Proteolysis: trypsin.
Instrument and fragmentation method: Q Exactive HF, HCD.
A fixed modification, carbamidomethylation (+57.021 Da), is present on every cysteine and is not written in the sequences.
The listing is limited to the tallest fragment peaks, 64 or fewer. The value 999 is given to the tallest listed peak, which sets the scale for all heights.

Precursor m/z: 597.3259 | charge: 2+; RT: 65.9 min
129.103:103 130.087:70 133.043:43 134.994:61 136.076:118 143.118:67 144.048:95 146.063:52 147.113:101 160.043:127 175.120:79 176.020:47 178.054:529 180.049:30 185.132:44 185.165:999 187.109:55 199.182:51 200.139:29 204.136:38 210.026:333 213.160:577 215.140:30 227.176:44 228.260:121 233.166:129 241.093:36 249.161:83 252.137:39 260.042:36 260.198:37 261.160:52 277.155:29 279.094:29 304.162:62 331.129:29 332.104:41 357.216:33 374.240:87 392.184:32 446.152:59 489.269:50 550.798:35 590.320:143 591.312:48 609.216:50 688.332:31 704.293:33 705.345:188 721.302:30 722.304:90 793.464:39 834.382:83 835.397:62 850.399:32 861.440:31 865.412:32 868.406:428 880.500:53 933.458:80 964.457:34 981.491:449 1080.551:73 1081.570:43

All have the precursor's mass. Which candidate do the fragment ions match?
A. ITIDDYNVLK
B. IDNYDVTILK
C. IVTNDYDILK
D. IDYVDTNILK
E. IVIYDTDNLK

Answer: E
Ion matches (b and y): 5 for A, 3 for B, 5 for C, 4 for D and 10 for E.

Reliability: 99%
Ions assigned: 185.165 is a2 | 213.160 is b2 | 981.491 is y8 | 868.406 is y7 | 705.345 is y6 | 590.320 is y5 | 136.076 is Y immonium | 129.103 is y1-18 | 147.113 is y1 | 374.240 is y3 | 249.161 is internal-IY-28 | 1080.551 is y9 | 130.087 is y1-17 | 446.152 is internal-DTDN | 489.269 is y4 | 260.198 is y2 | 964.457 is y8-17 | 357.216 is y3-17 | 392.184 is internal-IYD | 850.399 is y7-18 | 277.155 is internal-IY